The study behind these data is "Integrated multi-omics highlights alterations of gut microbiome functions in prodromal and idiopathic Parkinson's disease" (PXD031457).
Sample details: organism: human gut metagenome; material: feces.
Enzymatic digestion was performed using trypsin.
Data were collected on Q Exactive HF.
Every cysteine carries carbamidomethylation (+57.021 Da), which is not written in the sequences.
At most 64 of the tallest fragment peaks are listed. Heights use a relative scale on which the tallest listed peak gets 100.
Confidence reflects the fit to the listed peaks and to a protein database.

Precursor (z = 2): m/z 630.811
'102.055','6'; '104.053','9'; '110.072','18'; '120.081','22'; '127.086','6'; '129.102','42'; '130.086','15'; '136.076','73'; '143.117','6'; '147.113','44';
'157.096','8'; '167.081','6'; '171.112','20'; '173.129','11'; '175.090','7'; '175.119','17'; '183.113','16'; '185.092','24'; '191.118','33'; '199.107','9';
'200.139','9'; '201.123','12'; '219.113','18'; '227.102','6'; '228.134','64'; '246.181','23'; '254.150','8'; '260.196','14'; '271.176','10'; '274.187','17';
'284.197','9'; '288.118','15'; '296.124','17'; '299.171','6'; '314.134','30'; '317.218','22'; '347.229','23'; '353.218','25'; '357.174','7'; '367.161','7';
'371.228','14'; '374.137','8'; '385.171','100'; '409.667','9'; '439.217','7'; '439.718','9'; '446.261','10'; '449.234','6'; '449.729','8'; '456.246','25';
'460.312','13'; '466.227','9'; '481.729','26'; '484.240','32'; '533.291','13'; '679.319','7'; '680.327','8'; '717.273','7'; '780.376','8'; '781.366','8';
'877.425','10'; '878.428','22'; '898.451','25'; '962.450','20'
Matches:
  AGVAPEM[+15.9949]VDEVK (90%)
Modifications: oxidation on M7 | Intensity explained: 27% | Bond coverage: 4 of 11 | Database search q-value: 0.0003 | Measured neutral mass: 1259.607 Da | Residues whose order the peaks leave open: A1-V3, P5-E10
Annotated peaks:
'102.055','6' imm E; '104.053','9' imm M; '110.072','18' unknown; '120.081','22' unknown; '127.086','6' unknown; '129.102','42' y1-H2O; '130.086','15' y1-NH3; '136.076','73' unknown; '143.117','6' unknown; '147.113','44' y1;
'157.096','8' unknown; '167.081','6' unknown; '171.112','20' unknown; '173.129','11' unknown; '175.090','7' unknown; '175.119','17' unknown; '183.113','16' unknown; '185.092','24' unknown; '191.118','33' unknown; '199.107','9' unknown;
'200.139','9' a3; '201.123','12' unknown; '219.113','18' unknown; '227.102','6' unknown; '228.134','64' b3; '246.181','23' y2; '254.150','8' unknown; '260.196','14' unknown; '271.176','10' a4; '274.187','17' unknown;
'284.197','9' unknown; '288.118','15' unknown; '296.124','17' unknown; '299.171','6' b4; '314.134','30' unknown; '317.218','22' unknown; '347.229','23' unknown; '353.218','25' unknown; '357.174','7' unknown; '367.161','7' unknown;
'371.228','14' unknown; '374.137','8' unknown; '385.171','100' unknown; '409.667','9' unknown; '439.217','7' unknown; '439.718','9' unknown; '446.261','10' unknown; '449.234','6' unknown; '449.729','8' y8-CH4SO²⁺; '456.246','25' unknown;
'460.312','13' unknown; '466.227','9' unknown; '481.729','26' y8²⁺; '484.240','32' unknown; '533.291','13' unknown; '679.319','7' unknown; '680.327','8' unknown; '717.273','7' unknown; '780.376','8' unknown; '781.366','8' unknown;
'877.425','10' unknown; '878.428','22' unknown; '898.451','25' y8-CH4SO; '962.450','20' y8